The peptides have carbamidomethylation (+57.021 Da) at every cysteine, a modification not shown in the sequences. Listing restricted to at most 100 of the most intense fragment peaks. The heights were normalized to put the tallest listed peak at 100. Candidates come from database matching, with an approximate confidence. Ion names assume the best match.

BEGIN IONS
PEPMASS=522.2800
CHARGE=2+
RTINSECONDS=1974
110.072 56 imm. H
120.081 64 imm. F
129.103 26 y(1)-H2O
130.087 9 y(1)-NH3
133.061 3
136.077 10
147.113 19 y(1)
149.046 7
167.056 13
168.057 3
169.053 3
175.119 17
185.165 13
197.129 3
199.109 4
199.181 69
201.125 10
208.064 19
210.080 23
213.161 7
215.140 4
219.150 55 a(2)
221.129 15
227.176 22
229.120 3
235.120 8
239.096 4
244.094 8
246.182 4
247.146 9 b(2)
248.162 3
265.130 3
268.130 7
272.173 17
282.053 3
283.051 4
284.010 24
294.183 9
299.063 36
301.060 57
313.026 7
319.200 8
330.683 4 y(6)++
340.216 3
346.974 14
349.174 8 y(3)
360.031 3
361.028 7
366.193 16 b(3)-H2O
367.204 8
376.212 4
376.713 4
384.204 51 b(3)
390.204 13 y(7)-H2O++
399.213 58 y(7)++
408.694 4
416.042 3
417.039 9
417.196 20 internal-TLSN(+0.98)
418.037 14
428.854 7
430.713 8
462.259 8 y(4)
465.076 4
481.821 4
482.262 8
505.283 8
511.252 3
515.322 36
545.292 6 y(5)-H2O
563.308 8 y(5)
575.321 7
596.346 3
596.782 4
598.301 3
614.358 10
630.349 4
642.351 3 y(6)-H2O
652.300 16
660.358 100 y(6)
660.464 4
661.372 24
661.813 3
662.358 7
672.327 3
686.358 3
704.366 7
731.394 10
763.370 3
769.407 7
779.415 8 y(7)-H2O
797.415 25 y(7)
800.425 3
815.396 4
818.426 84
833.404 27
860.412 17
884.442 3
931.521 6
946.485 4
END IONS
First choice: FVHPTLSN(+0.98)K - high, 99%
Modifications: deamidation on N8 | Theoretical neutral mass: 1042.5447 Da | Error: +0.7 ppm | Bond coverage: 6 of 8 | Source protein: Receptor expression-enhancing protein 2 (REEP2, Q9BRK0) | Position in protein: 91-99 | Precursor neutral mass: 1042.545 Da

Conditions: Organism(s): Homo sapiens. The digesting enzyme was trypsin. Fragmentation mode: HCD.